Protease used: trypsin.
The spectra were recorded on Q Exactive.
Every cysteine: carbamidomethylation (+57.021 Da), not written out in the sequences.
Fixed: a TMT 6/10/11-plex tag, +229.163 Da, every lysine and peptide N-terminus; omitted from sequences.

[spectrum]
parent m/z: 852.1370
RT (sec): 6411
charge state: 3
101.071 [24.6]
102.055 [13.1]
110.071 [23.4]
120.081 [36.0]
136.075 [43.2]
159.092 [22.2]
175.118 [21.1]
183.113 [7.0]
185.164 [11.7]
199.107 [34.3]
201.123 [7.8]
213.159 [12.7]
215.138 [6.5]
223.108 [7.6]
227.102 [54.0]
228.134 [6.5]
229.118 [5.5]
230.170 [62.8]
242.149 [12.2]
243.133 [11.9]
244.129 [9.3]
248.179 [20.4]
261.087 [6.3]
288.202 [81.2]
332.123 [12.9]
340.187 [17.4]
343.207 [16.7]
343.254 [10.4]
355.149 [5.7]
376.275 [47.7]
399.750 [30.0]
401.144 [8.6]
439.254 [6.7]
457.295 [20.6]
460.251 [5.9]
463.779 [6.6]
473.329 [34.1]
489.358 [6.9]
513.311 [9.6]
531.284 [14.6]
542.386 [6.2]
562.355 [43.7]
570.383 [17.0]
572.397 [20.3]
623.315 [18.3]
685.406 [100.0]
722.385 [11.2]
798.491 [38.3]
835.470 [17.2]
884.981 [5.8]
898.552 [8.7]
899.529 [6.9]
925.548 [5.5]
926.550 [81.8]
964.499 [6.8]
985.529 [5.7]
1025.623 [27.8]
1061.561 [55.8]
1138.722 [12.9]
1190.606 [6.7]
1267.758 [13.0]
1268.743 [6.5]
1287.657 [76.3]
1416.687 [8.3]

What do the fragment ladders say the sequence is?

The precursor ion at m/z 852.1370 carries charge 3+, so its neutral mass is 2553.389 Da.

y series | from C-terminus | start H2O + H+ (19.018):
y1 175.118: +156.100 = R
y2 288.202: +113.084 = L/I
y4 460.251: +172.049 = maybe D + G; order not shown
y5 623.315: +163.064 = Y
y6 722.385: +99.070 = V
y7 835.470: +113.085 = L/I
y8 964.499: +129.029 = E
y9 1061.561: +97.062 = P
y10 1190.606: +129.045 = E
y11 1287.657: +97.051 = P
y12 1416.687: +129.030 = E
From the final y ion to the whole peptide (MH+): 1137.71 = a gap (residues unknown)

b fragments, read from the N-terminus, starting with one proton (1.007):
b1 343.254: +342.247 = L/I with the terminal +229.16
b2 457.295: +114.041 = N
b3 570.383: +113.088 = L/I
b4 685.406: +115.023 = D
b5 798.491: +113.085 = L/I
b6 926.550: +128.059 = Q
b7 1025.623: +99.073 = V
b9 1267.758: +242.135 = maybe E + L/I; order not shown

Given the precursor mass, the b ion at 1025.623 and the y ion at 1416.687 break bonds that are 113.09 apart: L/I

These steps get as far as LNLDLQVLEPEPELVY(172.049 Da)LR, leaving the gaps open. Leu and Ile weigh the same, so both are written L.

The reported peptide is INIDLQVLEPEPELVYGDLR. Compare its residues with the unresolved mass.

GD weighs 172.048, for the gap of 172.049.
Its calculated mass is 2553.389 Da, and the precursor gives 2553.389.

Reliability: secure
Labelled peaks: Q immonium = 101.071; E immonium = 102.055; Y immonium = 136.075; y1 = 175.118; internal VL-CO = 185.164; internal EP-CO = 199.107; internal ID-CO = 201.123; internal VL = 213.159; internal LE-CO = 215.138; internal EP = 227.102; internal NI = 228.134; internal ID = 229.118; intact tag = 230.170; internal LQ = 242.149; internal LE = 243.133; y2 = 288.202; internal LEP = 340.187; b1 = 343.254; internal VLEP = 439.254; b2 = 457.295; y4 = 460.251; y9++ = 531.284; a3 = 542.386; b3 = 570.383; y5 = 623.315; b4 = 685.406; y6 = 722.385; b5 = 798.491; y7 = 835.470; a6 = 898.552; b6 = 926.550; y8 = 964.499; b7 = 1025.623; y9 = 1061.561; y10 = 1190.606; b9 = 1267.758; y11 = 1287.657; y12 = 1416.687